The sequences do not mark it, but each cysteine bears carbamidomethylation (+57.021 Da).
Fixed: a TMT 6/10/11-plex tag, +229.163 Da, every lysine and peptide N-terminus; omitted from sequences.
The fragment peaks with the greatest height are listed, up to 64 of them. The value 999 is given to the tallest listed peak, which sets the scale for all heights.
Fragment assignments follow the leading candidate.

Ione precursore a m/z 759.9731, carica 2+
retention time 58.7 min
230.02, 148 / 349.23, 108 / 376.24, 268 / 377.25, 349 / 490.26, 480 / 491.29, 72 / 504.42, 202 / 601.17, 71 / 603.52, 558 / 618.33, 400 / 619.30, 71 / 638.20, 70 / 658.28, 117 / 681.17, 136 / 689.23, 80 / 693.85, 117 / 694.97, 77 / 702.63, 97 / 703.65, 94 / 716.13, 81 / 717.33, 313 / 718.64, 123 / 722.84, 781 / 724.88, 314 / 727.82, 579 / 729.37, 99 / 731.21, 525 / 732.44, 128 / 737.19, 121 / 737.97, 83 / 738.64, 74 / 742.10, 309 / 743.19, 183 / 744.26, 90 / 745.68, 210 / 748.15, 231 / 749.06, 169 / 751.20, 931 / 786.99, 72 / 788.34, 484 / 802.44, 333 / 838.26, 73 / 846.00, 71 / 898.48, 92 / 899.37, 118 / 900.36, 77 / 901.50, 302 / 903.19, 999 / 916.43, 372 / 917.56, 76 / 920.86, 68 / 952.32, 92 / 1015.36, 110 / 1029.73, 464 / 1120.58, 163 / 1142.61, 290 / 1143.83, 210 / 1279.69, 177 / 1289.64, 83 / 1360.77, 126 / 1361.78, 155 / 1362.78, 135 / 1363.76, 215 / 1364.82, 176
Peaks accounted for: 376.24 y1 | 504.42 y2 | 618.33 y3 | 717.33 y4 | 788.34 y5 | 916.43 y6 | 1029.73 y7 | 1142.61 y8 | 377.25 b1 | 490.26 b2 | 603.52 b3 | 731.21 b4 | 802.44 b5 | 901.50 b6 | 1015.36 b7 | 601.17 y3-NH3 | 899.37 y6-NH3 | 349.23 a1 | 751.20 precursor-H2O^2 | 491.29 b2+i | 619.30 y3+i | 900.36 y6-NH3+i | 917.56 y6+i
Interpretation: FLLQAVNQK [99%]
PTMs: only the fixed ones
Elemental formula: C65[13C]8H121N15[15N]2O17
Error: -1.2 ppm
Explained intensity: 48%
Backbone bonds with an ion: 8 of 8
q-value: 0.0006
Precursor neutral mass: 1517.932 Da
Order not shown by the fragments: none

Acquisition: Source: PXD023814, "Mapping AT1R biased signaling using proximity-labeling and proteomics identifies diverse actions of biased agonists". The sample material stems from Homo sapiens. Experimental condition: material: cells (streptavidin-enriched proximity-labeled proteins); genotype: doxycycline-inducible AT1R-APEX overexpression; extract: biotin-streptavidin enrichment; method: TMT multiplexed labeling, Orbitrap. The protease here was trypsin. The spectra were recorded with CID fragmentation. Fragment m/z values are accurate only to about 0.5.